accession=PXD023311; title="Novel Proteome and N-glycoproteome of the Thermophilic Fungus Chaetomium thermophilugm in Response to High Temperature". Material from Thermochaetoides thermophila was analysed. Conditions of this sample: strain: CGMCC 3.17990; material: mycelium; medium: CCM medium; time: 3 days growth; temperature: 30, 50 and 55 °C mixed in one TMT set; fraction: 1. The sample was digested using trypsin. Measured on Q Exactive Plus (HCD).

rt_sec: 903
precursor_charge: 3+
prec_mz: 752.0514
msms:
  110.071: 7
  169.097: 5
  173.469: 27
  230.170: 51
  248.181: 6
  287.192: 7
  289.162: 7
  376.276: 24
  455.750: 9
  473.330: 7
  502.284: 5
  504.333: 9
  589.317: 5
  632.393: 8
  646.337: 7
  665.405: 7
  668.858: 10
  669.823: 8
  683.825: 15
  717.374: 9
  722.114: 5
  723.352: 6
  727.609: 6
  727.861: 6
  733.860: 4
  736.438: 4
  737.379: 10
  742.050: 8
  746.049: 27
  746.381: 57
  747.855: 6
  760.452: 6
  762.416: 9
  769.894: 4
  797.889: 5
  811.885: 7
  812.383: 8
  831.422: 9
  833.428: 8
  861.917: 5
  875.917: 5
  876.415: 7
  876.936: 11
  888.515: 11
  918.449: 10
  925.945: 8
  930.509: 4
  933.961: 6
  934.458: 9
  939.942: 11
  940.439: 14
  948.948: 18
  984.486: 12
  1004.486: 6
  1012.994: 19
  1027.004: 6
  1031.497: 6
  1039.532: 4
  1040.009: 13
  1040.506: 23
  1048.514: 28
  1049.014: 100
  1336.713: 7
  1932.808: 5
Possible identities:
- [TMT6plex]-GTNSGANSPSIEQQQQK[TMT6plex] with a sodium ion in place of a proton (+21.982 Da) (unlocalised) | 0.90
Ions assigned: 230.17 -> whole tag, 287.19 -> b1, 376.28 -> y1, 502.28 -> b3, 504.33 -> y2, 589.32 -> b4, 632.39 -> y3, 646.34 -> b5, 668.86 -> y9^2, 717.37 -> b6, 746.05 -> p-H2O^3, 746.38 -> p-NH3^3, 760.45 -> y4, 831.42 -> b7, 833.43 -> y13^2, 876.94 -> y14^2, 888.52 -> y5, 918.45 -> b8, 933.96 -> y15^2, 934.46 -> y15^2 M+1, 984.49 -> y16^2, 1039.53 -> y6, 1336.71 -> y9